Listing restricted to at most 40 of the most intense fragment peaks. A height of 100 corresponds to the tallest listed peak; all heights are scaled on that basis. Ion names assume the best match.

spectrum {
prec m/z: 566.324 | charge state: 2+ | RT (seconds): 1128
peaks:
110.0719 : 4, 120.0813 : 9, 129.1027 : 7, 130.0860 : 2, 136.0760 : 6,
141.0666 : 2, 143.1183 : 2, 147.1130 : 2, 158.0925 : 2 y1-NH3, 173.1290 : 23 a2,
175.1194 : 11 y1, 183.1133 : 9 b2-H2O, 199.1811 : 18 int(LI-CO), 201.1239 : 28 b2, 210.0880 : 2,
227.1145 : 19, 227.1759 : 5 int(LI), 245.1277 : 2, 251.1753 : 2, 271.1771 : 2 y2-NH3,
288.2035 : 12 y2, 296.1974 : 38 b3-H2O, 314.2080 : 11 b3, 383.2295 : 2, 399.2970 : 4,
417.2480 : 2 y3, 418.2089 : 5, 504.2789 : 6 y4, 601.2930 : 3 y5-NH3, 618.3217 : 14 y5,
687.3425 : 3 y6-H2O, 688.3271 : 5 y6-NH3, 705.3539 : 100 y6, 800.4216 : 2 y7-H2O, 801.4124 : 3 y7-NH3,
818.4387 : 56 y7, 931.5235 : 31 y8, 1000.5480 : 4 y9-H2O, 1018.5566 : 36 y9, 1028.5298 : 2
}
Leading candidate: ISLISNSEIR
P(correct): 0.99
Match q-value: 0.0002

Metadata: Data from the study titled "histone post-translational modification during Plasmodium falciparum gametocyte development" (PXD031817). The biological source of the sample is Plasmodium falciparum 3D7. Recorded for this sample: strain: 3D7; material: gametocytes; extract: acid-extracted histones, in-gel digest. The digestion used trypsin. The experiment used Q Exactive Plus as its mass spectrometer.